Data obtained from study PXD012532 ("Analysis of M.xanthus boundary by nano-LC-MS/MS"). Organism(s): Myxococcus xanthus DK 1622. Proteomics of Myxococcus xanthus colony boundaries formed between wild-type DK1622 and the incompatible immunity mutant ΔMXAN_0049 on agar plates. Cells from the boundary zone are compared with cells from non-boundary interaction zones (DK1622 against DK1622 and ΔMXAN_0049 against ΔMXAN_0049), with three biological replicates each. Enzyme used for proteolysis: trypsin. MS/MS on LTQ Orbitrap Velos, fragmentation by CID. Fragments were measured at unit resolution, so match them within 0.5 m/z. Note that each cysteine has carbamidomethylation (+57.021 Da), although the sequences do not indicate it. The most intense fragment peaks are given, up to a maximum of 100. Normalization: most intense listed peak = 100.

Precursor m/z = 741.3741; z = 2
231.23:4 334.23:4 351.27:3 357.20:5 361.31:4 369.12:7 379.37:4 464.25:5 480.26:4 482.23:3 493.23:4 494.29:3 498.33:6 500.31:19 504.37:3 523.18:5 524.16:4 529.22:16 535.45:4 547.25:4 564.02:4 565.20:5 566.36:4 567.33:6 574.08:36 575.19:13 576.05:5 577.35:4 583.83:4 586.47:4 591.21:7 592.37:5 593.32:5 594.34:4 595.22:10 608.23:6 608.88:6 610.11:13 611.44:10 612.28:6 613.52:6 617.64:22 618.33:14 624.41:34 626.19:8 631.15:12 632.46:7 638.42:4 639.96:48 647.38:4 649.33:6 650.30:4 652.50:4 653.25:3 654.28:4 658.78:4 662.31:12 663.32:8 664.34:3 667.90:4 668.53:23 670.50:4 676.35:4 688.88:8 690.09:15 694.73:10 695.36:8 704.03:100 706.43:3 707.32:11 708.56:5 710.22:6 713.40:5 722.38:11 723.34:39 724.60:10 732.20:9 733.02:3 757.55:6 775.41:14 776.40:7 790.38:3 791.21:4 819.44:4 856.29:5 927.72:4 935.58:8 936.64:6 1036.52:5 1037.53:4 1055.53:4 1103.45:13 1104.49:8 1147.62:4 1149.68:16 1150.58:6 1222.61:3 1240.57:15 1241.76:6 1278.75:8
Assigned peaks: y6 = 547.25 | y7 = 707.32 | y11 = 1103.45 | y12 = 1240.57 | b6 = 662.31 | b7 = 775.41 | b8 = 935.58 | b9 = 1036.52 | b10 = 1149.68 | b11 = 1278.75 | b11++ = 639.96 | b12++ = 668.53 | b13++ = 704.03 | y6-H2O = 529.22 | y12-H2O = 1222.61 | b3-H2O = 361.31 | a3 = 351.27 | p-H2O++ = 732.20 | b7 isotope = 776.40 | b8 isotope = 936.64 | b9 isotope = 1037.53 | y11 isotope = 1104.49 | b10 isotope = 1150.58 | y12 isotope = 1241.76
Candidates:
- IKHPDAICTLEGAG, probability 99%
Molecular formula: C63H104N18O21S | Mass error: -0.5 ppm | Share of listed intensity explained: 39% | Bonds covered: 10 of 13 | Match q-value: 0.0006 | Specificity: one end was not made by the enzyme